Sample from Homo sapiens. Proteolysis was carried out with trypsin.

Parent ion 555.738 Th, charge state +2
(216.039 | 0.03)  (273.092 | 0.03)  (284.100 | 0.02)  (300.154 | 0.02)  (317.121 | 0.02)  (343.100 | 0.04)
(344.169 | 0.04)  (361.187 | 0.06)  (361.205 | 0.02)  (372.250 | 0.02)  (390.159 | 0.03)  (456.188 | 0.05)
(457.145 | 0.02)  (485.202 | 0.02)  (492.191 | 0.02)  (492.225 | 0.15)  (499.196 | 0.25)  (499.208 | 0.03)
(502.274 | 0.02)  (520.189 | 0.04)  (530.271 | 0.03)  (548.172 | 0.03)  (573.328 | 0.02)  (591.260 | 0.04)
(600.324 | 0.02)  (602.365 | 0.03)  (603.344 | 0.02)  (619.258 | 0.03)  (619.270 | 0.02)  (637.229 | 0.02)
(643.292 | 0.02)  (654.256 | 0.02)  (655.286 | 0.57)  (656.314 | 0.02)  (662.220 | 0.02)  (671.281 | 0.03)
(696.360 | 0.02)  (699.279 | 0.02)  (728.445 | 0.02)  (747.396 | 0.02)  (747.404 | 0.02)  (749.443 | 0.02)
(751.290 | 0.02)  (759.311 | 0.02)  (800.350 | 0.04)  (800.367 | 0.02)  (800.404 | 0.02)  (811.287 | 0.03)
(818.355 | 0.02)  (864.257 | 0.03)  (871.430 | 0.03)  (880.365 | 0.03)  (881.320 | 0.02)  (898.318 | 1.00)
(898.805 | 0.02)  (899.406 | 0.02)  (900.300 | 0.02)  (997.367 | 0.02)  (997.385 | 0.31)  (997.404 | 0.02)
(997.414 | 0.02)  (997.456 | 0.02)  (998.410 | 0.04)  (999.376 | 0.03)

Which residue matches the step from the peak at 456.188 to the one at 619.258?
Peak-to-peak difference 163.070; matches tyrosine (Y), residue mass 163.063.

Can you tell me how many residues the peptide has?
8 amino acid residues.

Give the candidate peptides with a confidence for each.
IVY[Phospho]YMEGR
Match probability: 0.99

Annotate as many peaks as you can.
m/z 361.187: y3
m/z 456.188: b3
m/z 492.225: y4
m/z 499.196: y7 2+
m/z 591.260: a4
m/z 619.258: b4
m/z 655.286: y5
m/z 898.318: y6
m/z 997.385: y7

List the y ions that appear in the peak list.
y3, y4, y5, y6 and y7.

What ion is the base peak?
Ion y6 is the peak at m/z 898.318: the last 6 residues (YYMEGR), charge 1+.

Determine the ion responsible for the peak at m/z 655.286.
m/z: 655.286 | Ion: y5 | Description: the last 5 residues (YMEGR), charge 1+

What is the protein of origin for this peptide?
snRNA-activating protein complex subunit 4 (SNAPC4, Q5SXM2), residues 375 to 382.